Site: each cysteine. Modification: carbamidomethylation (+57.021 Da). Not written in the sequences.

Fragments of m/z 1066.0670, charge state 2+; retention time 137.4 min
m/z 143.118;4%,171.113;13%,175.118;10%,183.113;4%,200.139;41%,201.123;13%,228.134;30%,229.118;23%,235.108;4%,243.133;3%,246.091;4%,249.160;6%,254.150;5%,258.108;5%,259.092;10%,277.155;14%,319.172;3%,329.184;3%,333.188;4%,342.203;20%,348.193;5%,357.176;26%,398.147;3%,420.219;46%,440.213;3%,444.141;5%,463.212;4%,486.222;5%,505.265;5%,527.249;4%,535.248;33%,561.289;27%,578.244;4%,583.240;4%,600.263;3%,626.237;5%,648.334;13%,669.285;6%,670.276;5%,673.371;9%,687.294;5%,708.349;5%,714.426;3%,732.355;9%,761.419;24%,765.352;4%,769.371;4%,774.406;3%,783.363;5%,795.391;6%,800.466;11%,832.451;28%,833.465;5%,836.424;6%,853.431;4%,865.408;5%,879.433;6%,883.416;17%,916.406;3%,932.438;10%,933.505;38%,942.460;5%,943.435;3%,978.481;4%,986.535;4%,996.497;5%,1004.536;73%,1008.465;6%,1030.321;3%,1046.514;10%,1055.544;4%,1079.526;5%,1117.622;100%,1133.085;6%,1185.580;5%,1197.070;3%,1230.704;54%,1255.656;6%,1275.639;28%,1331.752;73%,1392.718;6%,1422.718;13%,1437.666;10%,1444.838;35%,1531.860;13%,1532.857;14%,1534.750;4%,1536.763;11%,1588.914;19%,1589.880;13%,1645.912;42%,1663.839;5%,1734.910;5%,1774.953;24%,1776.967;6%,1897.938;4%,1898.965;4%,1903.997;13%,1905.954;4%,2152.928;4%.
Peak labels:
175.118  y1 +R
319.172  y3 +GS
420.219  y4 +T
535.248  y5 +D
648.334  y6 +I
761.419  y7 +L
832.451  y8 +A
933.505  y9 +T
1004.536  y10 +A
1117.622  y11 +I
1230.704  y12 +I
1331.752  y13 +T
1444.838  y14 +L
1531.860  y15 +S
1645.912  y17 +GG
1774.953  y18 +E
1903.997  y19 +E
228.134  b2 +NI
357.176  b3 +E
486.222  b4 +E
600.263  b6 +GG
687.294  b7 +S
986.535  y10-H2O
583.240  b6-NH3
669.285  b7-H2O
883.416  b9-H2O
996.497  b10-H2O
200.139  a2
329.184  a3
183.113  internal SL-H2O
201.123  internal SL
243.133  internal IE
259.092  internal EE
1532.857  y15 M+1
Suggested sequence: NIEEGGSLTIIATALIDTGSR
ID confidence: very strong, 99%
Mods: none; Error: +1.2 ppm; Share of listed intensity explained: 64%; Backbone bonds with an ion: 17 of 20; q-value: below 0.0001; Source protein: Transcription termination factor Rho (rho, A0A1Z3NDS0); Location: 450-470; Stretches of unproven order: N1-I2, G19-S20
Likely interfering peptide: DLIYIAVTQEDEDSNVHSLLFSFPTTDK [z=3] - b2 229.118, b3 342.203, b4 505.265, y5 561.289, y7 795.391, y8 942.460, y9 1055.544, y11 1255.656, y12 1392.718

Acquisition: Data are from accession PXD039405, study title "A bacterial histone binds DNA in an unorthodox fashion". Conditions of this sample: organism: Bdellovibrio bacteriovorus; material: cells; extract: whole cell extract; method: Q Exactive, HCD, 120 min gradient. Digestion was done with trypsin. Note that fragmentation was by HCD.